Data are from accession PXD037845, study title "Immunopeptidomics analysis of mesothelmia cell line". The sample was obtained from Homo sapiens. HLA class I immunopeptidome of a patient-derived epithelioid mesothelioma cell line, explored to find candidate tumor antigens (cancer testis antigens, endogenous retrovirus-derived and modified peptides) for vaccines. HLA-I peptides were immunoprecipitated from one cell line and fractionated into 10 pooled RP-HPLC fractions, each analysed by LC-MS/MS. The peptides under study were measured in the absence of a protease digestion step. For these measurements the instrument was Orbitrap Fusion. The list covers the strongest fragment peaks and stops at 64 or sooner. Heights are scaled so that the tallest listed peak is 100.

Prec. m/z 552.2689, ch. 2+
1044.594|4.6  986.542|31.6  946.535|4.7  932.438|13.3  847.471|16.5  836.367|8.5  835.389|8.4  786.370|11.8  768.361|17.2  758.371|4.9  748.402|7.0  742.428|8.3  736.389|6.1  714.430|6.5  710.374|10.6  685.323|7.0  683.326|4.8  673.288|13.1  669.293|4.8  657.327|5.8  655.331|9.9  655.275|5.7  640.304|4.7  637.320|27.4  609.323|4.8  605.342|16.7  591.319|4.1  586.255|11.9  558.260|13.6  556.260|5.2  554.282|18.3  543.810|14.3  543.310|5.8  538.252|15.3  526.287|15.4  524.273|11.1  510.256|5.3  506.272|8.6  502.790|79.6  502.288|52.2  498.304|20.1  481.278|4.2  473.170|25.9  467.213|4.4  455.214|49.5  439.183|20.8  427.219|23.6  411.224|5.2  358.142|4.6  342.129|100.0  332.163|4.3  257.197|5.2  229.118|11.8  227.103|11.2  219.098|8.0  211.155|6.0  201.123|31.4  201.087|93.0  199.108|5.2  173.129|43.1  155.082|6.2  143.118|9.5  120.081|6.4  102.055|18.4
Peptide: TVMPEDLVEA
Conf.: 0.99
Also possible: nothing close
Modifications: none
Precursor mass error: +1.5 ppm
Matched intensity: 45%
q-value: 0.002
Protein match: Peroxisomal multifunctional enzyme type 2 (HSD17B4, P51659)
Protein's organism: Homo sapiens
Ion assignments: 342.13 is int PED, 201.09 is y2-H2O+, 455.21 is int PEDL, 173.13 is a2+, 201.12 is b2+, 473.17 is int MPED, 102.06 is immonium E, 554.28 is int PEDLV, 768.36 is b7-H2O+, 558.26 is b5+, 673.29 is b6+, 786.37 is b7+, 219.10 is y2+, 655.28 is b6-H2O+, 758.37 is a7+, 683.33 is int PEDLVE, 358.14 is int MPE, 332.16 is b3+
Likely co-fragmented peptide: RVIEPFSRV, 2+, precursor 551.82. Ions: 498.30 is b4+, 605.34 is y5+, 742.43 is b6+, 847.47 is y7+, 946.54 is y8+